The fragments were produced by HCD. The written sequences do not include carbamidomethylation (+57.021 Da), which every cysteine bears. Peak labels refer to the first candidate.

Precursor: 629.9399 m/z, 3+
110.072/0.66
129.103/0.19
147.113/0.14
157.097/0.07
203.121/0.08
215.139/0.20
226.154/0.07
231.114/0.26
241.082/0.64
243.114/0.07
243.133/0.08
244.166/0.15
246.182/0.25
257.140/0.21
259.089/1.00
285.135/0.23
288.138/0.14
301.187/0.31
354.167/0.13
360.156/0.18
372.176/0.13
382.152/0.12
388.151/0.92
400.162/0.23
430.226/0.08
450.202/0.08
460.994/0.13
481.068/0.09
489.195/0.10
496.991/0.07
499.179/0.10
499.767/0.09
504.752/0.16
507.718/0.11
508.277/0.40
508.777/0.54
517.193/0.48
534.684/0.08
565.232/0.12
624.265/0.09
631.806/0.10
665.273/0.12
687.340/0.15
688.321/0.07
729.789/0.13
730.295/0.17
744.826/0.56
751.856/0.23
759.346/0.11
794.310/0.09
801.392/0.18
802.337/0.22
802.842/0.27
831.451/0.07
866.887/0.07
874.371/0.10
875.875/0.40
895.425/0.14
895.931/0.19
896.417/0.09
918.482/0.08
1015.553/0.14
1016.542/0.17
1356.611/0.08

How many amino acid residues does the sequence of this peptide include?
Its length is 16 residues.

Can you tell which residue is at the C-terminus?
K (lysine).

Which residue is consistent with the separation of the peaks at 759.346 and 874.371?
Gap 115.025: aspartate (D), residue mass 115.027.

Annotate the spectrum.
- 110.072: Imm-H
- 129.103: y1-H2O
- 147.113: y1
- 226.154: y2-H2O
- 244.166: y2
- 257.140: a2
- 285.135: b2
- 301.187: y3
- 382.152: b3-H2O
- 400.162: b3
- 430.226: y4
- 450.202: b7++
- 507.718: b8++
- 565.232: b9++
- 624.265: p-NH3+++
- 665.273: b11++
- 688.321: y6
- 729.789: b12++
- 730.295: b12++ 13C
- 744.826: y13++
- 759.346: y7
- 794.310: b13++
- 802.337: y14++
- 802.842: y14++ 13C
- 874.371: y8
- 875.875: y15++

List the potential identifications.
HFDLRDDDDAEEEGPK
How sure: very strong

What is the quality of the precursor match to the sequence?
With a calculated m/z of 629.9379, the error comes to +3.2 ppm.

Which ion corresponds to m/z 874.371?
m/z 874.371 = y8; the last 8 residues (DAEEEGPK), charge 1+.